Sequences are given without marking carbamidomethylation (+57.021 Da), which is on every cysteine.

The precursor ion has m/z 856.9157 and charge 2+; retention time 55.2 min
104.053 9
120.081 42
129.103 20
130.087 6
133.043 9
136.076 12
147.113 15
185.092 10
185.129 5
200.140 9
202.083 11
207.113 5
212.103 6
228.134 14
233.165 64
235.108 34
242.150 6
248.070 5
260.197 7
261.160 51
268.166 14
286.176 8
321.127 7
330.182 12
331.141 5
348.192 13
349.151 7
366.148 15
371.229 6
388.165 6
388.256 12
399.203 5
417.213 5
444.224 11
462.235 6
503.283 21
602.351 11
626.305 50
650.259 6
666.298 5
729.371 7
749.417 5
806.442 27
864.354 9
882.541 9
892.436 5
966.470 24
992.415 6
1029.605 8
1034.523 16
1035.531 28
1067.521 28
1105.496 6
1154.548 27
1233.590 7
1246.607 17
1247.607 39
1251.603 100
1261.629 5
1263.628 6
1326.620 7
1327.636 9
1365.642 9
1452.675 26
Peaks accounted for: 147.113 [y1+], 260.197 [y2+], 388.256 [y3+], 503.283 [y4+], 602.351 [y5+], 749.417 [y6+], 806.442 [y7+], 966.470 [y8+], 1067.521 [y9+], 1154.548 [y10+], 1251.603 [y11+], 626.305 [y11++], 1365.642 [y12+], 1452.675 [y13+], 261.160 [b2+], 348.192 [b3+], 462.235 [b4+], 129.103 [y1-H2O+], 130.087 [y1-NH3+], 371.229 [y3-NH3+], 1233.590 [y11-H2O+], 330.182 [b3-H2O+], 444.224 [b4-H2O+], 233.165 [a2+], 185.092 [int PS], 202.083 [int SN], 207.113 [int FS-CO], 212.103 [int NP], 235.108 [int FS], 242.150 [int QL], 331.141 [int FSN-H2O], 349.151 [int FSN], 650.259 [int PSTCGF], 120.081 [imm F], 133.043 [imm C(cam)]
Match: IFSNPSTCGFVDQLK [very high]
Modified residues: only the fixed ones
Monoisotopic mass: 1711.8240 Da
Intensity explained: 70%
Specificity: one end was not made by the enzyme
Stretches of unproven order: I1-F2

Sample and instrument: Cleaved with trypsin. The instrument used was Q Exactive HF.